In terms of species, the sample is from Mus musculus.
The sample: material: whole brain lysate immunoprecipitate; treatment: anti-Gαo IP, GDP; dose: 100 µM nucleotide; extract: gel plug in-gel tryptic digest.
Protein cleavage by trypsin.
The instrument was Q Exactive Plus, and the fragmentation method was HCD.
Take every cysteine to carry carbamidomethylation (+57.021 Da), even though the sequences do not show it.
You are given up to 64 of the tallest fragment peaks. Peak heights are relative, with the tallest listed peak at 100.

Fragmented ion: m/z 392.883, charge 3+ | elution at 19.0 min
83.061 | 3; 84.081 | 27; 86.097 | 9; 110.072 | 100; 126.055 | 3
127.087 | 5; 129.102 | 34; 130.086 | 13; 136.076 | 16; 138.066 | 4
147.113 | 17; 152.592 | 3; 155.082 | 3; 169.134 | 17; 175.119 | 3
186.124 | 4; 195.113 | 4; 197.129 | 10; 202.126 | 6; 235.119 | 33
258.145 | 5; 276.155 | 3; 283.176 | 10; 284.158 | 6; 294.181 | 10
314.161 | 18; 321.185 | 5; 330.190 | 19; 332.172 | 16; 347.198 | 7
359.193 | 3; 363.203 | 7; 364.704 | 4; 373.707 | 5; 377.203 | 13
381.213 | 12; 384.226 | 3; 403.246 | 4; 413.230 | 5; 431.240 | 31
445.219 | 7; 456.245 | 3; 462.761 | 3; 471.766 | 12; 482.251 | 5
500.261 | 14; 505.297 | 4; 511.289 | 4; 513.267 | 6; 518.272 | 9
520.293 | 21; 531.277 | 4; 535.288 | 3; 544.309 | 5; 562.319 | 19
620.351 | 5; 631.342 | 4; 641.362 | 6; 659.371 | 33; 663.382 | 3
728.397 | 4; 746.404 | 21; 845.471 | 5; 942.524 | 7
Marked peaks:
ion	m/z
immonium K-NH3	84.081
immonium H	110.072
internal PG-CO	127.087
y1-H2O	129.102
y1-NH3	130.086
y1	147.113
internal PG	155.082
internal PV-CO	169.134
internal GK	186.124
internal PP	195.113
internal PV	197.129
b2	235.119
y2-H2O	258.145
y2	276.155
internal PGK	283.176
internal PVS	284.158
internal PPV	294.181
b3-H2O	314.161
y6-H2O^2+	321.185
y6^2+	330.190
b3	332.172
y10^3+	347.198
y3-H2O	359.193
y7-H2O^2+	364.704
y7^2+	373.707
y3	377.203
internal PPVS	381.213
internal PGKT	384.226
a4	403.246
b4-H2O	413.230
b4	431.240
y9-H2O^2+	462.761
y9^2+	471.766
b5-H2O	500.261
y4	505.297
y10-H2O^2+	511.289
internal PGKTE	513.267
b5	518.272
y10^2+	520.293
internal PPVSPG	535.288
y5-H2O	544.309
y5	562.319
y6-H2O	641.362
y6	659.371
y7-H2O	728.397
y7	746.404
y8	845.471
y9	942.524
Best candidate: HPPVSPGKTEK
Estimated confidence: 0.99
Mods: none; Elemental formula: C52H85N15O16; Intensity explained: 88%; Backbone bonds with an ion: 10 of 10; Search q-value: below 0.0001; Order not shown by the fragments: none